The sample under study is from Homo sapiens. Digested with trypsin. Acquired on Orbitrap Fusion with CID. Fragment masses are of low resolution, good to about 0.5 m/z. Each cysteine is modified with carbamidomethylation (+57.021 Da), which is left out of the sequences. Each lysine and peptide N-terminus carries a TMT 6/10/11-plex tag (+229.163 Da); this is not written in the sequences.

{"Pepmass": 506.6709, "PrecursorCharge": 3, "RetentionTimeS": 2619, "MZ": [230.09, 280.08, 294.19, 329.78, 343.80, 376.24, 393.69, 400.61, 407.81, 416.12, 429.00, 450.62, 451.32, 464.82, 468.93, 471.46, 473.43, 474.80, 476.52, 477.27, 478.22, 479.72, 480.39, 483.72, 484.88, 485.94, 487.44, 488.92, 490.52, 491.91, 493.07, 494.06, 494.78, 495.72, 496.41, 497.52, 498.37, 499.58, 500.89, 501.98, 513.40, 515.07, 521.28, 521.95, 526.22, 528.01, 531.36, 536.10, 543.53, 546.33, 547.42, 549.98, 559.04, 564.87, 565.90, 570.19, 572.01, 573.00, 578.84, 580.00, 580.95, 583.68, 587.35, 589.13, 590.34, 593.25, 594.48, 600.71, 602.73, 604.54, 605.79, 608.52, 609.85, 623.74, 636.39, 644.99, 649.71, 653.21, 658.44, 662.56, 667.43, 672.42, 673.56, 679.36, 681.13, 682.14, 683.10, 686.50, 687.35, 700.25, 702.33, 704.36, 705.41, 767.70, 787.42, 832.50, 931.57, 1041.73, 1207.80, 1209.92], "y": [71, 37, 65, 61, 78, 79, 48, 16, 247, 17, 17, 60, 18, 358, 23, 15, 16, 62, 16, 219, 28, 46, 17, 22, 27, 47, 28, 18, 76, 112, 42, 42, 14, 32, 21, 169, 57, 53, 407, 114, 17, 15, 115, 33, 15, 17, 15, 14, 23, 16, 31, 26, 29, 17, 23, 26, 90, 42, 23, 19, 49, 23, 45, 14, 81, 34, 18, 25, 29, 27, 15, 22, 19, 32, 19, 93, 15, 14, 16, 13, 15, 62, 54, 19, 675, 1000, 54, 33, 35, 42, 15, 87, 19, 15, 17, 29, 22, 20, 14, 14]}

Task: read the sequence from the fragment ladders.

Precursor m/z 506.6709, charge 3+, neutral mass 1516.991 Da.

Series: y; read from: C-terminus; start: water plus a proton (19.018):
y1 376.24: +357.22 = K(+229.16)
y2 477.27: +101.03 = T
y3 590.34: +113.07 = L/I
y4 704.36: +114.02 = N
y5 832.50: +128.14 = Q
y6 931.57: +99.07 = V
MH+ minus the last y ion: 586.43 = K(+229.16) with the terminal +229.16

b ions, from the N-terminus, starting at a proton (1.007):
b1 587.35: +586.34 = K(+229.16) with the terminal +229.16
b2 686.50: +99.15 = V
b? 1041.73: +355.23 = a gap, not read here
How far from the last b ion to MH+ minus water? 458.26 = a gap, perhaps K(+229.16) + T

The matched peptide is KVQNITK, calculated mass 1516.991 Da. The ladders do not distinguish L from I.

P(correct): 99%
Assigned peaks: y1 at 376.24, b3++ or y5-H2O++ at 407.81, b4++ at 464.82, y2 at 477.27, y2 13C at 478.22, precursor-H2O+++ at 500.89, b5++ at 521.28, b6++ at 572.01, b1 at 587.35, y3 at 590.34, b2 at 686.50, y4 at 704.36, y4 13C at 705.41, y5 at 832.50, y6 at 931.57, b5 at 1041.73